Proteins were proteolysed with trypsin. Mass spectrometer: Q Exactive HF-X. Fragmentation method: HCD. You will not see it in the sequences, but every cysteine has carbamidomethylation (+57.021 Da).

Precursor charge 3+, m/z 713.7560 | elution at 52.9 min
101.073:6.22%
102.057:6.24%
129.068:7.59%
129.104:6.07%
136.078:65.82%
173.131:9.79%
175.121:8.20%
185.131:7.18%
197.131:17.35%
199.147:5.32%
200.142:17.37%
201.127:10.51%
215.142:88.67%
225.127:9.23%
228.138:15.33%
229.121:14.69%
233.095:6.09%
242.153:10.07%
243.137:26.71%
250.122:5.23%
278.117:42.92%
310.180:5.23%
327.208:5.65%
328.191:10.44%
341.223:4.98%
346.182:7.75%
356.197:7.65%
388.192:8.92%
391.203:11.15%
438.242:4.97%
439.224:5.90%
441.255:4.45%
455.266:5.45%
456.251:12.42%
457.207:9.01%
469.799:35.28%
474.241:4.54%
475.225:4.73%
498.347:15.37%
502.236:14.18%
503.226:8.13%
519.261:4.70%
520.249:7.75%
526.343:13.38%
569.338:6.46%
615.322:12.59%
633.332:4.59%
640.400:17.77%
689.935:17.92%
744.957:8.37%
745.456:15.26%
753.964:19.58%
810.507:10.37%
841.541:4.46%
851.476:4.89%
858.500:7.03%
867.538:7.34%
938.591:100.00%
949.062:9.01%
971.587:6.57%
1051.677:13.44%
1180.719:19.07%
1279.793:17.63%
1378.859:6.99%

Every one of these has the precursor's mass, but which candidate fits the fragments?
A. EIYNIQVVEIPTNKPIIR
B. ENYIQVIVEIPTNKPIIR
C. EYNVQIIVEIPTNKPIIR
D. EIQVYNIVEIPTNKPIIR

Answer A: EIYNIQVVEIPTNKPIIR. Totals of matched b and y ions: 18 for A, 12 for B, 10 for C and 14 for D.

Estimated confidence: 99%
Peak annotations:
imm(Q) 101.073
a(1) 102.057
imm(Y) 136.078
y(1) 175.121
internal-VV 199.147
internal-NI-CO 200.142
internal-VE-CO 201.127
a(2) 215.142
b(2)-H2O 225.127
internal-NI 228.138
internal-VE 229.121
internal-IQ 242.153
b(2) 243.137
internal-YN-CO 250.122
internal-YN 278.117
internal-VVE-H2O 310.180
internal-QVV 327.208
internal-VVE 328.191
internal-IQV 341.223
internal-NIQ 356.197
b(3)-H2O 388.192
internal-IYN 391.203
internal-PTNK 441.255
internal-NIQV 455.266
internal-QVVE 456.251
y(8)++ 469.799
y(4) 498.347
b(4)-H2O 502.236
internal-YNIQ 519.261
b(4) 520.249
y(9)++ 526.343
b(5)-H2O 615.322
b(5) 633.332
y(11)++ 640.400
y(12)++ 689.935
y(13)-H2O++ 744.957
y(13)-NH3++ 745.456
y(13)++ 753.964
y(14)++ 810.507
y(7) 841.541
y(15)++ 867.538
y(8) 938.591
y(16)++ 949.062
y(9) 1051.677
y(10) 1180.719
y(11) 1279.793
y(12) 1378.859